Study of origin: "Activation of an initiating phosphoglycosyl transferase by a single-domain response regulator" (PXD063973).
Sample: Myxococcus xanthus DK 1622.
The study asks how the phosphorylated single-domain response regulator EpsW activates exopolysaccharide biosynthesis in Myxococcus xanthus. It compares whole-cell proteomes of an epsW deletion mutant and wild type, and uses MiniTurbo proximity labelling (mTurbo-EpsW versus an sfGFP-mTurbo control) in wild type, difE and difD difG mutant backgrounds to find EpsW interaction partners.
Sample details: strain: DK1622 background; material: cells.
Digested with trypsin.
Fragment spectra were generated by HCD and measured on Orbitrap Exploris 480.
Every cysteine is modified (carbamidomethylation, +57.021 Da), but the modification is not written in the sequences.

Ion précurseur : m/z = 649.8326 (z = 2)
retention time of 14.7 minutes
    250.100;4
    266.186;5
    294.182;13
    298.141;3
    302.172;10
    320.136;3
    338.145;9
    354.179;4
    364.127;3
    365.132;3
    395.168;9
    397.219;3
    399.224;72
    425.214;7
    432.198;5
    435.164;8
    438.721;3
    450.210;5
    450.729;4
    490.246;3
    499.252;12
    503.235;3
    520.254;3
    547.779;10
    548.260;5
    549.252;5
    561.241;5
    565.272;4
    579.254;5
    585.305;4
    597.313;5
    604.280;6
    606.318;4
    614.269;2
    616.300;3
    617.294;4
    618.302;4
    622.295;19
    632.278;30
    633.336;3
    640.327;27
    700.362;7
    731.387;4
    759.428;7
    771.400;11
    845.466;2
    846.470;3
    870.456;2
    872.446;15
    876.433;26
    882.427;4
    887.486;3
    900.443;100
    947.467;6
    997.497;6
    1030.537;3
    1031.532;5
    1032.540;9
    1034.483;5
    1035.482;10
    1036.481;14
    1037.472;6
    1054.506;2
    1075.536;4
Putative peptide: LRAETEAEPPVS (confidence 50%); alternatively LREATEAEPPVS (confidence 25%)
Peak identities, assuming the first: {"b8": 900.443, "y4": 399.224, "a8": 872.446, "int PPV": 294.182, "b9++": 499.252, "b7": 771.400, "b10++": 547.779, "y3": 302.172, "b6": 700.362, "b9": 997.497, "b11++": 597.313, "b8++": 450.729, "b8-H2O": 882.427, "b9-H2O++": 490.246, "int AEP": 298.141}